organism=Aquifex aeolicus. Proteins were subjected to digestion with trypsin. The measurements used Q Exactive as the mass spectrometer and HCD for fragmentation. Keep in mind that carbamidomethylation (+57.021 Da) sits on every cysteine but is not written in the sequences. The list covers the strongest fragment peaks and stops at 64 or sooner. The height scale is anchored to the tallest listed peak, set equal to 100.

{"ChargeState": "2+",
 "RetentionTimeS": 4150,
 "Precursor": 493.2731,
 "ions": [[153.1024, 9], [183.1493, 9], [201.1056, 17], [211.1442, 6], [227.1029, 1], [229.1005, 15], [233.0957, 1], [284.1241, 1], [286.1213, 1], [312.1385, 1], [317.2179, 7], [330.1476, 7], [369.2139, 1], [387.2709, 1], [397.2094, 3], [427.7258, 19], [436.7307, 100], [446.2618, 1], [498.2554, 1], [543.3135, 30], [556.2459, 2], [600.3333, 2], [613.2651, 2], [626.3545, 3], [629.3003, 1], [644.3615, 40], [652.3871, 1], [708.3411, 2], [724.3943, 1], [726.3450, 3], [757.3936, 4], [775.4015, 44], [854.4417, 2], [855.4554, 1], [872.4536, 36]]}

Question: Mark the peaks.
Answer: 317.22: y3 +GLK | 446.26: y4 +E | 543.31: y5 +P | 644.36: y6 +T | 775.40: y7 +M | 872.45: y8 +P | 436.73: y8²⁺ | 211.14: b2 +IP | 726.35: b7 | 626.35: y6-H2O | 757.39: y7-H2O | 854.44: y8-H2O | 427.73: y8-H2O²⁺ | 708.34: b7-H2O | 183.15: a2 | 201.11: PM-CO internal | 227.10: PE internal | 229.10: PM internal | 233.10: MT internal | 284.12: PEG internal | 312.14: PMT-H2O internal | 330.15: PMT internal | 397.21: PEGL internal | 556.25: PMTPE internal | 613.27: PMTPEG internal

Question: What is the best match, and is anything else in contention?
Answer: IPMTPEGLK
Chance of being right: 99%
Other candidates: -